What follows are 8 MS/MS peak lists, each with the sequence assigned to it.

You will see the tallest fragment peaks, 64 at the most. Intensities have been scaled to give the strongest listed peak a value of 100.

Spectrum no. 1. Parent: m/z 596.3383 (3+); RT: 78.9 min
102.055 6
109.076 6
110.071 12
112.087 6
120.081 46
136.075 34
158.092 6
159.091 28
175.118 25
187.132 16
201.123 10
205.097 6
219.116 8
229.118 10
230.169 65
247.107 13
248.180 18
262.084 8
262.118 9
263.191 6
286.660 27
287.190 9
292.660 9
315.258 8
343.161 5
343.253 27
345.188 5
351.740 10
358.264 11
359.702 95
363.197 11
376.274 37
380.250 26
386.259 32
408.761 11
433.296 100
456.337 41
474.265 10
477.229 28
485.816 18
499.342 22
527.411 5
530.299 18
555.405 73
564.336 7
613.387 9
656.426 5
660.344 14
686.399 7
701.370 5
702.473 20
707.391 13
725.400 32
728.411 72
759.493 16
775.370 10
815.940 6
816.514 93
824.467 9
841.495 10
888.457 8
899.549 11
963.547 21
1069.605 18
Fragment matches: 433.30 y2, 816.51 b6, 555.41 b3, 230.17 whole tag, 120.08 F immonium, 456.34 b2, 376.27 y1, 136.08 Y immonium, 725.40 y4, 343.25 b1, 963.55 b7, 702.47 b4, 759.49 b5, 707.39 y4-18, 899.55 b7-64, 358.26 y1-18, 229.12 VE internal, 201.12 VE-28 internal, 262.12 FGG internal, 824.47 y5, 315.26 a1, 262.08 GGM(ox) internal, 102.06 E immonium, 205.10 FG internal, 527.41 a3
Peptide call: (tmt)-LLVFGGM(ox)VEYGK(tmt) (0.90)
Monoisotopic mass: 1786.0105 Da; Protein match: Host cell factor 1 (Hcfc1, Q61191)

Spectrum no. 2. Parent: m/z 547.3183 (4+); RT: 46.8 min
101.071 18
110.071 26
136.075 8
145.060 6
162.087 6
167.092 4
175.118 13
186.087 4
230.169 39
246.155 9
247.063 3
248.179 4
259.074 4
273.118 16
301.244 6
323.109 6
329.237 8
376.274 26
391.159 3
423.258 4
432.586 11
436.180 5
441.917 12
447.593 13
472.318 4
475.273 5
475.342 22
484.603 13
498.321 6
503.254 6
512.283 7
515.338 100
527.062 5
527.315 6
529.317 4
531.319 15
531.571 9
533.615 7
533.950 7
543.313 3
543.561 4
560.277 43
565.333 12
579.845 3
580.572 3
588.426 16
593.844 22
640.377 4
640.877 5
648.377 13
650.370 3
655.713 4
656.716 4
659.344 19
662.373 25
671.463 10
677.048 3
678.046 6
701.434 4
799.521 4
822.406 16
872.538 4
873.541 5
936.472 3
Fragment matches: 230.17 whole tag, 376.27 y1, 110.07 H immonium, 662.37 b8^2, 475.34 y2, 593.84 b7^2, 101.07 Q immonium, 588.43 y3, 531.32 precursor-64^4, 484.60 b9^3, 441.92 b8^3, 565.33 b6^2, 671.46 y4-64, 531.57 precursor-64^4 isotope, 533.95 b10^3 isotope, 533.62 b10^3, 529.32 b3, 799.52 y5-64
Peptide call: (tmt)-LGEENK(tmt)GHQM(ox)LVK(tmt) (0.99)
Monoisotopic mass: 2185.2498 Da; Protein match: Calcium homeostasis endoplasmic reticulum protein (Cherp, Q8CGZ0)

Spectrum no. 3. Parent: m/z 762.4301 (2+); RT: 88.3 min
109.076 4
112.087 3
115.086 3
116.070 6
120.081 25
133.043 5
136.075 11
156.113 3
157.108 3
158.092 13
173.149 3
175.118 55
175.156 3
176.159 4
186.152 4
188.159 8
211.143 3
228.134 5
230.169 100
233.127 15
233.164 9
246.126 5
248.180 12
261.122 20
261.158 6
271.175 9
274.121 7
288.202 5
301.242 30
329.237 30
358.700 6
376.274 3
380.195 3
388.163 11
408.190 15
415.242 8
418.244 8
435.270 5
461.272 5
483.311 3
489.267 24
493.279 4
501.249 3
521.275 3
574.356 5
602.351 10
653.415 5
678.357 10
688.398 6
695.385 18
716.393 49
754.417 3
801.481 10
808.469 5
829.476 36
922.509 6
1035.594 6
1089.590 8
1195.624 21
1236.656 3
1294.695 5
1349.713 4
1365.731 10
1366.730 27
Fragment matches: 230.17 whole tag, 175.12 y1, 716.39 b4, 829.48 b5, 301.24 a1, 329.24 b1, 120.08 F immonium, 489.27 b2, 1195.62 y9, 261.12 PY internal, 695.39 y5, 233.13 PY-28 internal, 408.19 PYF internal, 158.09 y1-17, 136.08 Y immonium, 388.16 C(cam)LN internal, 678.36 y5-17, 602.35 b3, 801.48 a5, 271.18 y2-17, 233.16 FL-28 internal, 418.24 y3-17, 1089.59 b7, 274.12 C(cam)L internal, 1035.59 y8, 688.40 a4, 261.16 FL internal, 922.51 y7, 574.36 a3, 808.47 y6, 246.13 C(cam)L-28 internal, 288.20 y2, 133.04 C(cam) immonium, 228.13 LN internal, 435.27 y3, 461.27 a2, 501.25 C(cam)LNL internal, 112.09 R-17 immonium, 157.11 y1-18, 211.14 LP internal, 521.28 LPYF internal, 1236.66 b8
Peptide call: (tmt)-VC(cam)LNLPYFLR (0.99)
Monoisotopic mass: 1522.8533 Da; Protein match: E3 ubiquitin-protein ligase UBR4 (Ubr4, A2AN08)

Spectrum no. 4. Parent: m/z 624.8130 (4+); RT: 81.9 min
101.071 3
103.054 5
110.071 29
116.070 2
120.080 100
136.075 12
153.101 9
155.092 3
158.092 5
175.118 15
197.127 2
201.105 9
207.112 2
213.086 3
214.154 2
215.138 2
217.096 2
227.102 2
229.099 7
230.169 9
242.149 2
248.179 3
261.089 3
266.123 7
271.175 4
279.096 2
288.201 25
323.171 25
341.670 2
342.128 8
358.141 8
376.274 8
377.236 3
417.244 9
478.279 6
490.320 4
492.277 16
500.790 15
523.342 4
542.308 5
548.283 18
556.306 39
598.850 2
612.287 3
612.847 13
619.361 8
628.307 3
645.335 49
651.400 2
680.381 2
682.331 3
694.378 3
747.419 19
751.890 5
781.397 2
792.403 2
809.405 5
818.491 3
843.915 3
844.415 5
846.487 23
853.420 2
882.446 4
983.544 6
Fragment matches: 120.08 F immonium, 645.34 y5, 556.31 b7^2, 110.07 H immonium, 323.17 y5^2, 288.20 y2, 846.49 b5, 747.42 b4, 548.28 y4, 492.28 b6^2, 175.12 y1, 612.85 b8^2, 136.08 Y immonium, 417.24 y3, 230.17 whole tag, 201.11 PM-28 internal, 358.14 PME internal, 619.36 b3, 266.12 HQ internal, 229.10 PM internal, 983.54 b6, 844.42 b12-17^2, 809.41 b11^2, 751.89 b10^2, 158.09 y1-17, 490.32 b2, 271.18 y2-17, 377.24 b1, 261.09 ME internal, 694.38 b9^2, 818.49 a5, 843.92 b12-18^2, 628.31 y5-17, 101.07 Q immonium, 242.15 QL internal, 279.10 YD internal, 792.40 y6, 214.15 QL-28 internal
Peptide call: (tmt)-FLEQVHQLYDDSFPMEIR (0.99)
Monoisotopic mass: 2495.2358 Da; Protein match: Signal transducer and activator of transcription 1 (Stat1, P42225)

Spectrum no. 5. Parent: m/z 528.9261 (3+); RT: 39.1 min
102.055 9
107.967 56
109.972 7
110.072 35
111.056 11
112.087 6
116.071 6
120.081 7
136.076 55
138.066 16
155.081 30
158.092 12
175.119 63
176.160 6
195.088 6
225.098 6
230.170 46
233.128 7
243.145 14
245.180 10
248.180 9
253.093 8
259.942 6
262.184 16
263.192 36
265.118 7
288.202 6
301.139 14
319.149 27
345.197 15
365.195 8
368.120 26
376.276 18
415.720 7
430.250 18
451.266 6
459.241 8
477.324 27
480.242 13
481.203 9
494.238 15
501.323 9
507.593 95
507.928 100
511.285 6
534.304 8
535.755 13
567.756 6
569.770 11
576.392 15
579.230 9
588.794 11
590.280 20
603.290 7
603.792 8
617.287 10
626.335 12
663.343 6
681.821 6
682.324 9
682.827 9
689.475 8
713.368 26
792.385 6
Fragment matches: 507.93 precursor-64^3 isotope, 507.59 precursor-64^3, 175.12 y1, 136.08 Y immonium, 230.17 whole tag, 494.24 b6^2, 345.20 b1, 158.09 y1-17, 102.06 E immonium, 365.20 b4^2, 459.24 b2, 534.30 y4-64, 288.20 y2, 663.34 y5-64, 792.39 y6-64, 112.09 R-17 immonium, 567.76 b7^2, 451.27 y3
Peptide call: (tmt)-DNNREEM(ox)YIR (0.99)
Monoisotopic mass: 1583.7565 Da; Protein match: Dedicator of cytokinesis protein 2 (Dock2, Q8C3J5)

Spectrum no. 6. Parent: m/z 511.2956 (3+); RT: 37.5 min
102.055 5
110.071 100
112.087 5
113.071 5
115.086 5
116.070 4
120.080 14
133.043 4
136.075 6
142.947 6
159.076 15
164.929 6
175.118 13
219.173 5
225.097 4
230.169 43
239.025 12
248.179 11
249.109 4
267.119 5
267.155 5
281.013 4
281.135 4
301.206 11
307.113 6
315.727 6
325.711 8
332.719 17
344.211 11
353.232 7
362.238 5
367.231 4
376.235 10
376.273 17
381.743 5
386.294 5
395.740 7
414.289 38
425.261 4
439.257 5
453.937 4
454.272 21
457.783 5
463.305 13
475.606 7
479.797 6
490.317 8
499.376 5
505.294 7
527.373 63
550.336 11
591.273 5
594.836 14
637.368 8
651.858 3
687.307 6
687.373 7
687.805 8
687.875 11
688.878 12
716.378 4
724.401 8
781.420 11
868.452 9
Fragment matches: 110.07 H immonium, 527.37 b3, 230.17 whole tag, 414.29 b2, 376.27 y1, 332.72 b4^2, 463.31 y2, 781.42 y6, 550.34 y3, 301.21 b1, 376.24 b5^2, 868.45 y7, 637.37 y4, 724.40 y5, 505.29 precursor-18^3, 395.74 b6-18^2, 499.38 a3, 267.16 y3-17^2, 439.26 b7-18^2, 386.29 a2, 225.10 HS internal, 367.23 b5-18^2
Peptide call: (tmt)-ALLHSGSSSSK(tmt) (0.99)
Monoisotopic mass: 1530.8772 Da; Protein match: Centrosomal protein of 170 kDa (Cep170, Q6A065)

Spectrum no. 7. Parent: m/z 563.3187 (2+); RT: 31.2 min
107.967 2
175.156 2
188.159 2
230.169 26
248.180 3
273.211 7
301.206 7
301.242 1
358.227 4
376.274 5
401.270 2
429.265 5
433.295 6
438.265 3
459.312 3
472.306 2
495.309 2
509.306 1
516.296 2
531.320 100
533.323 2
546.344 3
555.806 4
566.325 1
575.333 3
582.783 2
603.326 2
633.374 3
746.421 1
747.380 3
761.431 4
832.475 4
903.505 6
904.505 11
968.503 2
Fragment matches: 531.32 precursor-64^2, 230.17 whole tag, 273.21 a1, 301.21 b1, 429.27 b3, 376.27 y1, 761.43 y6-64, 358.23 b2, 575.33 a5, 546.34 y3-64, 633.37 y4-64, 459.31 y2-64, 401.27 a3, 516.30 b4, 603.33 b5
Peptide call: (tmt)-AGASSM(ox)K(tmt) (0.90)
Monoisotopic mass: 1124.6265 Da; Protein match: Sorting nexin-9 (Snx9, Q91VH2)

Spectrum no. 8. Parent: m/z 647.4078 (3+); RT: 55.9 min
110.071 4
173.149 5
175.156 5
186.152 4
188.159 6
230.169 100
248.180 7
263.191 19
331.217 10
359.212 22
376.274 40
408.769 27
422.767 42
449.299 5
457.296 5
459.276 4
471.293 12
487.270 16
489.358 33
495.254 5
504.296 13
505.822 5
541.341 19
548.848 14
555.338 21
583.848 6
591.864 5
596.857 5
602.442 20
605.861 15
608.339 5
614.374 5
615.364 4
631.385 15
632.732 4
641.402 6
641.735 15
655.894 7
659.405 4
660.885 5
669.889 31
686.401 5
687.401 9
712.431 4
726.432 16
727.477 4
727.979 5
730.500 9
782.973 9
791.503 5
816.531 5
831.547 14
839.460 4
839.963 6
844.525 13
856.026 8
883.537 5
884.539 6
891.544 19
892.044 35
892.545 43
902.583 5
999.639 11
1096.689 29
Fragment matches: 230.17 whole tag, 422.77 b3^2, 376.27 y1, 489.36 y2, 669.89 b8^2, 1096.69 y8, 359.21 b1, 555.34 b6^2, 602.44 y3, 726.43 b9^2, 487.27 b2, 641.74 precursor-17^3, 605.86 b7^2, 548.85 y8^2, 831.55 y5, 844.53 b3, 471.29 b4^2, 999.64 y7, 331.22 a1, 730.50 y4, 782.97 b10^2, 641.40 precursor-18^3, 727.98 y9^2 isotope, 495.25 PPATQ internal, 596.86 b7-18^2, 791.50 y10^2, 660.89 b8-18^2, 902.58 y6, 816.53 a3, 608.34 PPATQL internal, 459.28 a2, 727.48 y9^2
Peptide call: (tmt)-EQK(tmt)PPATQLLK(tmt) (0.99)
Monoisotopic mass: 1939.2075 Da; Protein match: Cysteine--tRNA ligase, cytoplasmic (Cars1, Q9ER72)

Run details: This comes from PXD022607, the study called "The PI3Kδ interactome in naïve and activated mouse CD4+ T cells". Biological source: Mus musculus. Streptavidin pull-down of p110δ-AviTag or control from lysates; in-gel trypsin digestion; TMT10plex labelling; high-pH reversed-phase fractionation; nLC-MS/MS on Q Exactive Plus with HCD. Sample details: material: CD4+ T cell blasts; extract: streptavidin affinity purification; mixed: p110δ-AviTag vs control pull-down, unstimulated vs TCR-stimulated. The digest was prepared with trypsin. Spectra from Q Exactive Plus, fragmentation method HCD.